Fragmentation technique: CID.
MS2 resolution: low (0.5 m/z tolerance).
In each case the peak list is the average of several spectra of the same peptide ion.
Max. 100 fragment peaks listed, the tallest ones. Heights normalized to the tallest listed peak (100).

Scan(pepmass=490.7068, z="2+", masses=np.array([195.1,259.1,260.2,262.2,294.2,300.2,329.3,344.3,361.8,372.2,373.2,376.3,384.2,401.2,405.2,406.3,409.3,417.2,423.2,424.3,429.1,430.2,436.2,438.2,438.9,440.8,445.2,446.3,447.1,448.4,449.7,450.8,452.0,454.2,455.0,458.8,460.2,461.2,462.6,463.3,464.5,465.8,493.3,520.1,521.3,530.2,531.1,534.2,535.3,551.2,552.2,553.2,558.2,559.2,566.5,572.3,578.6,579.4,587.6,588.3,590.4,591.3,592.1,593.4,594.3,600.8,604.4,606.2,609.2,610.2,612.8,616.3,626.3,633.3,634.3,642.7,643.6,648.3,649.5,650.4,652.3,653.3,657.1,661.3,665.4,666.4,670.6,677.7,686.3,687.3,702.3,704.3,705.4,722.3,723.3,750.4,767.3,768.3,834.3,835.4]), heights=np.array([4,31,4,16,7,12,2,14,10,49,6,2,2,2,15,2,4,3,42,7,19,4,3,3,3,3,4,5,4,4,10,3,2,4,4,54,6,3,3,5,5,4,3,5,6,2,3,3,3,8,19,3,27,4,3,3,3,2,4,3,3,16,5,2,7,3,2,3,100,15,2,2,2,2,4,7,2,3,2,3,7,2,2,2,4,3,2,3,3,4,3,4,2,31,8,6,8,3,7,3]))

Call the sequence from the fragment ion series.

Neutral mass 979.399 Da (precursor m/z 490.7068, 2+).

y ladder from the C-terminus, baseline water + proton = 19.018:
y2 294.2: +275.2 = possibly F + K/Q, or K/Q + M(+15.99) (order not shown)
y3 423.2: +129.0 = E
y4 552.2: +129.0 = E
y5 609.2: +57.0 = G
y6 722.3: +113.1 = L/I
MH+ - last y ion: 258.1 = tentatively E + E

b series, read from the N-terminus, beginning at a proton (1.007):
b2 259.1: +258.1 = tentatively E + E
b3 372.2: +113.1 = L/I
b4 429.1: +56.9 = G
b5 558.2: +129.1 = E
b6 687.3: +129.1 = E
b7 834.3: +147.0 = tentatively F, or M(+15.99)
(MH+ - H2O) less the final b ion: 128.1 = K/Q

Putting the steps together: <gap 258.1>LGEE<gap 147.0>(K/Q). This is not a full sequence. Any L could be I.

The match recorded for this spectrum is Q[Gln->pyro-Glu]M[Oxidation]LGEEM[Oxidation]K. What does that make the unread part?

258.1 = Q[Gln->pyro-Glu]M[Oxidation] (calculated 258.067)
147.0 = M[Oxidation] (calculated 147.035)
The whole peptide comes to 979.399 Da, against 979.399 measured.

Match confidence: 99%
Matched peaks: b(2) at 259.1; y(2) at 294.2; a(3) at 344.3; y(6)^2 at 361.8; b(3) at 372.2; b(3)+i at 373.2; y(3)-H2O at 405.2; y(3)-H2O+i at 406.3; y(3) at 423.2; y(3)+i at 424.3; b(4) at 429.1; b(4)+i at 430.2; y(4)-H2O at 534.2; y(4) at 552.2; y(4)+i at 553.2; b(5) at 558.2; b(5)+i at 559.2; y(5)-H2O at 591.3; y(5) at 609.2; y(5)+i at 610.2; b(6) at 687.3; y(6)-H2O at 704.3; y(6) at 722.3; y(6)+i at 723.3; b(7) at 834.3; b(7)+i at 835.4